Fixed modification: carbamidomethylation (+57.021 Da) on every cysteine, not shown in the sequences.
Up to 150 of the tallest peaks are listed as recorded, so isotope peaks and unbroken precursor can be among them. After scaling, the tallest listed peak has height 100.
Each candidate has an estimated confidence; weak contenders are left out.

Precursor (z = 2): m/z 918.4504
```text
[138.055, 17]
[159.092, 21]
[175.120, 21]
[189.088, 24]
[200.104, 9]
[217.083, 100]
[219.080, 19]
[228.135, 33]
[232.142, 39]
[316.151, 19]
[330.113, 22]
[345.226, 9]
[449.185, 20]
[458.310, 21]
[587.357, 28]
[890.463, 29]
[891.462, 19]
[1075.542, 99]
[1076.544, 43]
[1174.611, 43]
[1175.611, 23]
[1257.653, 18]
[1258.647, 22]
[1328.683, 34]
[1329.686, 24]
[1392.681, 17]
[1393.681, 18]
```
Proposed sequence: SEVQAM[Oxidation]VGQSTDELLGR 99%
Mods: oxidation on M6
Chemical formula: C74H126N22O30S
Theoretical neutral mass: 1834.8731 Da
Share of listed intensity explained: 90%
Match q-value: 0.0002
Taxon: Equus caballus
Stretches of unproven order: S1-E2, A5-M6, G8-Q9, S10-D12
Fragment annotation: 217.083 = b2 | 1075.542 = y10 | 1174.611 = y11 | 1076.544 = y10 M+1 | 232.142 = y2 | 1328.683 = y13-CH4SO | 228.135 = internal-VQ | 890.463 = y8 | 587.357 = y5 | 1329.686 = y13-CH4SO M+1 | 189.088 = a2 | 1175.611 = y11 M+1 | 1258.647 = y12-CH4SO M+1 | 175.120 = y1 | 458.310 = y4 | 219.080 = internal-AM[Oxidation] | 891.462 = y8 M+1 | 316.151 = b3 | 1393.681 = y13 M+1 | 1257.653 = y12-CH4SO | 1392.681 = y13 | 345.226 = y3 | 200.104 = internal-QA

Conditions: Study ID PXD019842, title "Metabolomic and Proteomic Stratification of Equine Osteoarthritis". Source species: Equus caballus. Conditions of this sample: material: synovial fluid; extract: ProteoMiner depleted. Proteins were proteolysed with trypsin. Run on Q Exactive.